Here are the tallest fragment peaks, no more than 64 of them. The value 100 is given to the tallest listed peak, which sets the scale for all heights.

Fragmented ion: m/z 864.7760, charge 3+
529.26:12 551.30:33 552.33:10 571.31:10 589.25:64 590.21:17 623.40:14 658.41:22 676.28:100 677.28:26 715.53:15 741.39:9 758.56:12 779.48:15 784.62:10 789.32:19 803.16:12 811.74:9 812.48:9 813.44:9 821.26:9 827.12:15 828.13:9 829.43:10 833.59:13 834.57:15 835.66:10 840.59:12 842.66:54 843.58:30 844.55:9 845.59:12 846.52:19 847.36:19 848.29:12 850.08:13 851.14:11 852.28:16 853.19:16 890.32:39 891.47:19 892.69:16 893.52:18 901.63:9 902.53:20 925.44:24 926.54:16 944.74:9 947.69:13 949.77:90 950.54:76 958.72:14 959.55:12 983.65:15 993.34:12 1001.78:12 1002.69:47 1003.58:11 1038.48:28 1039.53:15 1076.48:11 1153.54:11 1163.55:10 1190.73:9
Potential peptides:
1. LGVENDIALLN[Deamidated]YLSSVTLSPTDKE, 0.80
Measured neutral mass: 2591.306 Da
Fragment ions:
529.26 12 unassigned
551.30 33 unassigned
552.33 10 unassigned
571.31 10 unassigned
589.25 64 y5
590.21 17 y5 iso1
623.40 14 unassigned
658.41 22 unassigned
676.28 100 y6
677.28 26 y6 iso1
715.53 15 b13^2
741.39 9 b7
758.56 12 unassigned
779.48 15 unassigned
784.62 10 unassigned
789.32 19 y7
803.16 12 unassigned
811.74 9 unassigned
812.48 9 unassigned
813.44 9 unassigned
821.26 9 unassigned
827.12 15 unassigned
828.13 9 unassigned
829.43 10 unassigned
833.59 13 unassigned
834.57 15 y15^2
835.66 10 unassigned
840.59 12 unassigned
842.66 54 unassigned
843.58 30 unassigned
844.55 9 unassigned
845.59 12 unassigned
846.52 19 unassigned
847.36 19 unassigned
848.29 12 unassigned
850.08 13 unassigned
851.14 11 unassigned
852.28 16 unassigned
853.19 16 unassigned
890.32 39 y8
891.47 19 y8 iso1
892.69 16 unassigned
893.52 18 unassigned
901.63 9 unassigned
902.53 20 b17^2
925.44 24 b9
926.54 16 unassigned
944.74 9 unassigned
947.69 13 unassigned
949.77 90 unassigned
950.54 76 unassigned
958.72 14 unassigned
959.55 12 unassigned
983.65 15 unassigned
993.34 12 unassigned
1001.78 12 unassigned
1002.69 47 b19^2
1003.58 11 unassigned
1038.48 28 b10
1039.53 15 b10 iso1
1076.48 11 y10
1153.54 11 b11
1163.55 10 y11
1190.73 9 unassigned

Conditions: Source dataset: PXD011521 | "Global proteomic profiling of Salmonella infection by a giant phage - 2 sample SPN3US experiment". enzyme=trypsin. Instrument = LTQ Orbitrap Velos. Fragment tolerance: 0.5 m/z.